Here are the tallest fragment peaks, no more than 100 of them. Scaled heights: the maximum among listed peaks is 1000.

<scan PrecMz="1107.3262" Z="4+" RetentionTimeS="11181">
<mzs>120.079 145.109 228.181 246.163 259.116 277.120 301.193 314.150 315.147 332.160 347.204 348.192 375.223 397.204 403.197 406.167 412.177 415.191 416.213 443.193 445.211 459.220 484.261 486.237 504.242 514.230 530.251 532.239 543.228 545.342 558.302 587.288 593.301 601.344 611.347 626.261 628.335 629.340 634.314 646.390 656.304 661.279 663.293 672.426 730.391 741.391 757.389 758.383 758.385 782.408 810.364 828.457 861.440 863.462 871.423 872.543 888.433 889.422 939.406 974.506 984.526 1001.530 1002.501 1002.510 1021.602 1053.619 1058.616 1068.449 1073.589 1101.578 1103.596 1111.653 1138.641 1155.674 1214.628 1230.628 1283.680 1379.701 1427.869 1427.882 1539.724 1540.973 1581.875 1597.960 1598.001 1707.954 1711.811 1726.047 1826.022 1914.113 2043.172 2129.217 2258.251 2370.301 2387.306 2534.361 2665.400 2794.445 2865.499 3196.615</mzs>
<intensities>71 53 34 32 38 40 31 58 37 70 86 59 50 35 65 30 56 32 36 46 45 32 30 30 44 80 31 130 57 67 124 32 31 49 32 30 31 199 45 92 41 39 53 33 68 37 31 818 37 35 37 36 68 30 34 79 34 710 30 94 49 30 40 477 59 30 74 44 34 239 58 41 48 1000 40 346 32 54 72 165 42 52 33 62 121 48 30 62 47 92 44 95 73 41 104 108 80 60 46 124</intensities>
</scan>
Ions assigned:
- 120.079: immonium F
- 145.109: tag ion
- 277.120: FE internal
- 314.150: PSF-H2O internal
- 332.160: PSF internal
- 347.204: b_2
- 403.197: PSFA internal
- 445.211: AEML internal
- 532.239: PSFAE internal
- 543.228: PNAEM internal
- 545.342: y_5
- 558.302: b_4
- 601.344: a_5
- 629.340: b_5
- 646.390: y_6
- 656.304: PNAEML internal
- 730.391: a_6
- 758.383: b_6
- 871.423: b_7-H2O
- 872.543: y_8
- 889.422: b_7
- 974.506: a_8
- 1002.501: b_8
- 1021.602: y_18++
- 1058.616: y_10
- 1101.578: b_9
- 1138.641: y_11-NH3
- 1155.674: y_11
- 1230.628: b_10
- 1427.869: y_12
- 1540.973: y_13
- 1597.960: y_14
- 1726.047: y_15
- 1914.113: y_17
- 2129.217: y_19
- 2258.251: y_20
- 2370.301: y_21-NH3
- 2387.306: y_21
- 2534.361: y_22
- 2665.400: y_23
- 2794.445: y_24
- 2865.499: y_25
- 3196.615: y_28
What it could be:
  (+144.10)-TTPNAEMLVEPSFAEMFEESQSTQGLK(+144.10)PGELLTGIVTR (firm, 99%)
Modified residues: an iTRAQ 4-plex tag on the N-terminus and an iTRAQ 4-plex tag on K27
Elemental formula: C188[13C]6H313N47[15N]2O64S2
Mass error: +9.7 ppm
Matched intensity: 67%
Bonds covered: 26 of 37
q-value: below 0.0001
Observed mass: 4425.276 Da

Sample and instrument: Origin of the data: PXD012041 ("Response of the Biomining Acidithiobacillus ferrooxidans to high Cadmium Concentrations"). Organism(s): Acidithiobacillus ferrooxidans ATCC 53993. Cleavage enzyme: trypsin. What were the spectra measured on? TripleTOF 5600.